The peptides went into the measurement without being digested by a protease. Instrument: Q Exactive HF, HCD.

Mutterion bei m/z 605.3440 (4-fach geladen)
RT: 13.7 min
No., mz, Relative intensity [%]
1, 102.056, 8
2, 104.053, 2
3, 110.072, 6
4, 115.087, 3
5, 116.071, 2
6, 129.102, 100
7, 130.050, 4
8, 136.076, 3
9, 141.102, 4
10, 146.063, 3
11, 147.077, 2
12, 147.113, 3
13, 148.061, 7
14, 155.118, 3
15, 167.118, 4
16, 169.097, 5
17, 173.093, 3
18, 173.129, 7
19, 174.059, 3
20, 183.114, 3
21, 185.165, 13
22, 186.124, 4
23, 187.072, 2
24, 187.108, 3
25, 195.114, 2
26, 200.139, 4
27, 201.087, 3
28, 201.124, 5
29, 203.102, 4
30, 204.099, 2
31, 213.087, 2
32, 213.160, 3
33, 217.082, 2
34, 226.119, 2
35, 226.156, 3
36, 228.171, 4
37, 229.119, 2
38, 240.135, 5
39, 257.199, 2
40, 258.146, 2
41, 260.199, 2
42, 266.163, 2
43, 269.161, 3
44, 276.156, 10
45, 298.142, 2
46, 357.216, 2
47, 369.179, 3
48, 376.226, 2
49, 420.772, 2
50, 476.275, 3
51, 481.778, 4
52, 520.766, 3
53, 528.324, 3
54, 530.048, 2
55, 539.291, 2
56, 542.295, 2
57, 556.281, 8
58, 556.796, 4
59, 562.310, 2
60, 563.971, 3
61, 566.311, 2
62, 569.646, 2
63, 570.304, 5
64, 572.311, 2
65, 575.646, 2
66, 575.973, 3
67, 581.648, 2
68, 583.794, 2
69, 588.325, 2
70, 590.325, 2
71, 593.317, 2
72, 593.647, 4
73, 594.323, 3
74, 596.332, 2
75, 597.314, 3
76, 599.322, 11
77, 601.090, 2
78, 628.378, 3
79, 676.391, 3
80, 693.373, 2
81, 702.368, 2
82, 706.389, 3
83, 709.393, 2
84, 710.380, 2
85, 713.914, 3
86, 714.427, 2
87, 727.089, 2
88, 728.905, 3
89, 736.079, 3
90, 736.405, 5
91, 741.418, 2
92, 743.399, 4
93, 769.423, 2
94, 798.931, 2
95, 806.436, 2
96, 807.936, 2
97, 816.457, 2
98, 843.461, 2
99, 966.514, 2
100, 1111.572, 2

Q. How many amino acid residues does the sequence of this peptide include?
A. Its length is 23 residues.

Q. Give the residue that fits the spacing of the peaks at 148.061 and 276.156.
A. Observed 128.095, residue mass 128.095, matched to lysine (K).

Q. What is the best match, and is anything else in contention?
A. LVKKEGGKATVETDTGKTVTVKE, 99%

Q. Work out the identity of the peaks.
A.
imm(E) 102.056
y1-H2O 130.050
y1 148.061
a2 185.165
b5³⁺ 200.139
b2 213.160
y2-H2O 258.146
y2 276.156
y3-H2O 357.216
b8²⁺ 420.772
y4 476.275
y9²⁺ 481.778
y10²⁺ 539.291
y16³⁺ 569.646
precursor-NH3⁴⁺ 601.090
y6 676.391
y20³⁺ 693.373
b14²⁺ 728.905
y21³⁺ 736.079
b16-H2O²⁺ 798.931
b16²⁺ 807.936
y19-H2O²⁺ 966.514